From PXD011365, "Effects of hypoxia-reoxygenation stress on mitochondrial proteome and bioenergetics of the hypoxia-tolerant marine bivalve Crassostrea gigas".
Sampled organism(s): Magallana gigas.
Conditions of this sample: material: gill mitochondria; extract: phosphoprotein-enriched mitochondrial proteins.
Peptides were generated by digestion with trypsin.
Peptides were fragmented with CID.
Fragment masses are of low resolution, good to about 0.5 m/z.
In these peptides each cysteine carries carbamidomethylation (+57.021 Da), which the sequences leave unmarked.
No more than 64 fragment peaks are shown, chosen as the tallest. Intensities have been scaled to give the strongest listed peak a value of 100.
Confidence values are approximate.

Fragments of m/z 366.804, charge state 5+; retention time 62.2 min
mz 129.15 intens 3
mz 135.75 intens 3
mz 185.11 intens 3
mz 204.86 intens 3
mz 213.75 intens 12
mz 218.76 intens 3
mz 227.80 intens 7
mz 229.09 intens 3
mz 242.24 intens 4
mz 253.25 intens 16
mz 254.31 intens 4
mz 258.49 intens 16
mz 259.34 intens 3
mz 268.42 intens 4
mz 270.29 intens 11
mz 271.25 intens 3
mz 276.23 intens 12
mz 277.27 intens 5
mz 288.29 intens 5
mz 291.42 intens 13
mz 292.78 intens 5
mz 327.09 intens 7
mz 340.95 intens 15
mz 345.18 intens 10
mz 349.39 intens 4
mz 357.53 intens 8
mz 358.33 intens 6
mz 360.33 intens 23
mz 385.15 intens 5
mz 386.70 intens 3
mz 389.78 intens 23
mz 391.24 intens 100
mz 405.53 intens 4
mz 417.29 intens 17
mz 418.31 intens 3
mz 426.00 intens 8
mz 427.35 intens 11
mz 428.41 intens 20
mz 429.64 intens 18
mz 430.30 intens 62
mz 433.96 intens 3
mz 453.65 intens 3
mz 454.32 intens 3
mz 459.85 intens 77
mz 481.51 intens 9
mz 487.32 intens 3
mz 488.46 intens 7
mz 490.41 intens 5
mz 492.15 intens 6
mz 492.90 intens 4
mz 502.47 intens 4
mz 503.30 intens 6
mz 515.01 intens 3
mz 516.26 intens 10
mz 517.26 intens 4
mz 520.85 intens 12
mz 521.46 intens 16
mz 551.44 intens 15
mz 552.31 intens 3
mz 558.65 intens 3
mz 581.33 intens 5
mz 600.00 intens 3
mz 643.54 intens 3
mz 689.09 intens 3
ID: IRPSPYHLSFLKDEK
Probability: 0.99
Chemical formula: C85H132N22O23
Calculated monoisotopic mass: 1828.9836 Da
Bond coverage: 5 of 14
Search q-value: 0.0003
Measured neutral mass: 1828.984 Da
Assignments: y(2) (276.23), y(3) (391.24), y(10)(3+) (427.35), y(11)(3+) (459.85), b(2) (270.29), b(4) (454.32), b(5) (551.44), y(8)-H2O(2+) (481.51), b(2)-NH3 (253.25), b(7)-H2O(2+) (417.29), a(2) (242.24), b(5) M+1 (552.31)